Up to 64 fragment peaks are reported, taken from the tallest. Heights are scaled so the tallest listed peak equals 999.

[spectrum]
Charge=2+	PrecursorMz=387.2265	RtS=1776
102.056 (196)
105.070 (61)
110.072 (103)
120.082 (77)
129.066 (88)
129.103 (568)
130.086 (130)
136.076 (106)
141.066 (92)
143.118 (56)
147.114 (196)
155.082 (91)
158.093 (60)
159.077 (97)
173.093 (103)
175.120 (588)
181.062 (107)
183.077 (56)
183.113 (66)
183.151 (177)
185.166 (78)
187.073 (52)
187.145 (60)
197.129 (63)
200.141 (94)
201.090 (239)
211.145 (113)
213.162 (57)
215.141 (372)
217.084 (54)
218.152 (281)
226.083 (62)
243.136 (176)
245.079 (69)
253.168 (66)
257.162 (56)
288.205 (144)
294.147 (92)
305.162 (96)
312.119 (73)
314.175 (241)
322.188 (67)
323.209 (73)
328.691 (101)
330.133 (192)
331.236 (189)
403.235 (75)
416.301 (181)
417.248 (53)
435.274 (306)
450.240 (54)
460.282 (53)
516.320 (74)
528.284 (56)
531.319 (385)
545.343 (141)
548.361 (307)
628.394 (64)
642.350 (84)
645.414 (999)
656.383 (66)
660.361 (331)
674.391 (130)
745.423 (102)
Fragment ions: 147.114 = y1+ +K, 218.152 = y2+ +A, 331.236 = y3+ +L, 460.282 = y4+ +E, 531.319 = y5+ +A, 660.361 = y6+ +E, 243.136 = b2+ +LE, 314.175 = b3+ +A, 129.103 = y1-H2O+, 130.086 = y1-NH3+, 200.141 = y2-H2O+, 642.350 = y6-H2O+, 215.141 = a2+, 330.133 = int EAE, 102.056 = Imm-E
Putative peptide: LEAELAK
Confidence in the match: 99%
PTMs: none; Bond coverage: 6 of 6; From protein: Plectin (PLEC, Q15149); Protein's organism: Homo sapiens; Precursor neutral mass: 772.438 Da; Residues whose order the peaks leave open: none

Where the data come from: Enzyme used for proteolysis: trypsin. MS2 spectra: HCD, acquired on Orbitrap Fusion Lumos.